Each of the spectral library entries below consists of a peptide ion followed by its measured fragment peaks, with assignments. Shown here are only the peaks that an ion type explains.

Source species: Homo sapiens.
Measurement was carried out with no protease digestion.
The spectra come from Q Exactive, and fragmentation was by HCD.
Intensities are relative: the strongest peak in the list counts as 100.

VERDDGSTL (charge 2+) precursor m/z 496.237
mz 72.081 I 53 annotation Imm-V
mz 74.061 I 42 annotation Imm-T
mz 84.045 I 8 annotation Imm-E-H2O
mz 86.097 I 100 annotation Imm-L/I
mz 102.055 I 17 annotation Imm-E
mz 132.102 I 81 annotation y_1
mz 201.123 I 12 annotation a_2
mz 215.139 I 11 annotation y_2-H2O
mz 229.118 I 7 annotation b_2
mz 233.150 I 31 annotation y_2
mz 421.685 I 8 annotation b_8-H2O^2
mz 615.270 I 9 annotation b_5
mz 672.293 I 25 annotation b_6
mz 741.312 I 26 annotation b_7-H2O
mz 759.319 I 33 annotation b_7
mz 832.383 I 9 annotation a_8
mz 842.363 I 20 annotation b_8-H2O
mz 860.373 I 35 annotation b_8
Estimated probability: 99%

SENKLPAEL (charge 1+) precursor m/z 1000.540
mz 70.066 I 5 annotation Imm-P
mz 84.081 I 8 annotation Imm-K-NH3
mz 86.097 I 6 annotation Imm-L/I
mz 201.088 I 2 annotation internal AE
mz 217.083 I 5 annotation b_2
mz 243.147 I 14 annotation internal NK
mz 298.141 I 2 annotation internal PAE
mz 331.125 I 8 annotation b_3
mz 356.230 I 3 annotation internal NKL
mz 411.225 I 3 annotation y_4-H2O
mz 429.235 I 18 annotation y_4
mz 441.212 I 3 annotation b_4-H2O
mz 442.193 I 5 annotation b_4-NH3
mz 459.220 I 33 annotation b_4
mz 542.318 I 13 annotation y_5
mz 544.309 I 6 annotation a_5
mz 554.294 I 31 annotation b_5-H2O
mz 555.282 I 9 annotation b_5-NH3
mz 572.304 I 100 annotation b_5
mz 651.348 I 5 annotation b_6-H2O
mz 670.410 I 3 annotation y_6
mz 740.397 I 5 annotation b_7
mz 841.445 I 3 annotation a_8
mz 869.443 I 14 annotation b_8
mz 982.527 I 6 annotation parent-H2O
Estimated probability: 90%

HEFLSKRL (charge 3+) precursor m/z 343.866
mz 84.045 I 16 annotation Imm-E-H2O
mz 84.081 I 6 annotation Imm-K-NH3
mz 86.097 I 100 annotation Imm-L/I
mz 102.055 I 7 annotation Imm-E
mz 110.072 I 28 annotation Imm-H
mz 112.087 I 2 annotation Imm-R-NH3
mz 120.081 I 9 annotation Imm-F
mz 132.102 I 9 annotation y_1
mz 200.139 I 3 annotation y_3-NH3^2
mz 216.135 I 3 annotation internal SK
mz 249.124 I 2 annotation internal EF-CO
mz 252.169 I 9 annotation y_4^2
mz 267.108 I 16 annotation b_2
mz 277.118 I 2 annotation internal EF
mz 288.202 I 5 annotation y_2
mz 337.862 I 8 annotation parent-H2O^3
mz 382.243 I 3 annotation y_6^2
mz 396.166 I 22 annotation b_3-H2O
mz 414.177 I 32 annotation b_3
mz 416.297 I 13 annotation y_3
mz 437.761 I 6 annotation y_7-H2O^2
mz 446.766 I 3 annotation y_7^2
mz 485.320 I 6 annotation y_4-H2O
mz 503.330 I 43 annotation y_4
mz 527.260 I 6 annotation b_4
mz 616.416 I 4 annotation y_5
Estimated probability: 99%

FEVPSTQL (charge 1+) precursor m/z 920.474
mz 70.066 I 3 annotation Imm-P
mz 72.082 I 1 annotation Imm-V
mz 86.097 I 2 annotation Imm-L/I
mz 120.081 I 3 annotation Imm-F
mz 185.092 I 4 annotation internal PS
mz 212.103 I 2 annotation internal TQ-H2O
mz 230.113 I 7 annotation internal TQ
mz 242.150 I 3 annotation y_2-H2O
mz 249.123 I 2 annotation a_2
mz 260.160 I 6 annotation y_2
mz 268.129 I 6 annotation internal PST-H2O
mz 277.118 I 11 annotation b_2
mz 286.140 I 5 annotation internal PST
mz 343.198 I 5 annotation y_3-H2O
mz 361.208 I 8 annotation y_3
mz 376.187 I 6 annotation b_3
mz 414.198 I 18 annotation internal PSTQ
mz 430.230 I 1 annotation y_4-H2O
mz 448.241 I 2 annotation y_4
mz 473.244 I 2 annotation b_4
mz 527.284 I 8 annotation y_5-H2O
mz 528.267 I 4 annotation y_5-NH3
mz 545.293 I 100 annotation y_5
mz 560.273 I 1 annotation b_5
mz 643.310 I 3 annotation b_6-H2O
mz 644.363 I 12 annotation y_6
mz 661.322 I 3 annotation b_6
mz 771.364 I 1 annotation b_7-H2O
mz 789.378 I 3 annotation b_7
Estimated probability: 99%

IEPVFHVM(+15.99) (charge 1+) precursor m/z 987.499
mz 70.066 I 20 annotation Imm-P
mz 72.081 I 15 annotation Imm-V
mz 86.097 I 33 annotation Imm-L/I
mz 110.072 I 16 annotation Imm-H
mz 243.133 I 12 annotation b_2
mz 265.122 I 10 annotation y_2
mz 338.181 I 12 annotation y_3-CH4SO
mz 384.204 I 15 annotation internal VFH
mz 402.180 I 91 annotation y_3
mz 439.249 I 8 annotation b_4
mz 481.252 I 22 annotation internal PVFH
mz 485.248 I 7 annotation y_4-CH4SO
mz 549.249 I 61 annotation y_4
mz 580.325 I 28 annotation internal PVFHV
mz 586.326 I 15 annotation b_5
mz 681.370 I 31 annotation y_6-CH4SO
mz 695.390 I 28 annotation a_6
mz 723.381 I 72 annotation b_6
mz 745.369 I 100 annotation y_6
mz 794.458 I 25 annotation a_7
mz 822.452 I 71 annotation b_7
mz 856.405 I 9 annotation y_7-H2O
mz 923.501 I 53 annotation parent-CH4SO
Estimated probability: 99%

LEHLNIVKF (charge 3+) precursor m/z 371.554
mz 84.045 I 5 annotation Imm-E-H2O
mz 84.081 I 17 annotation Imm-K-NH3
mz 86.097 I 100 annotation Imm-L/I
mz 110.072 I 9 annotation Imm-H
mz 120.081 I 22 annotation Imm-F
mz 166.086 I 9 annotation y_1
mz 215.141 I 4 annotation a_2
mz 294.181 I 14 annotation y_2
mz 380.193 I 11 annotation b_3
mz 393.250 I 7 annotation y_3
mz 491.280 I 5 annotation y_8-H2O^2
mz 491.775 I 4 annotation y_8-NH3^2
mz 500.284 I 5 annotation y_8^2
mz 607.320 I 10 annotation b_5
Estimated probability: 99%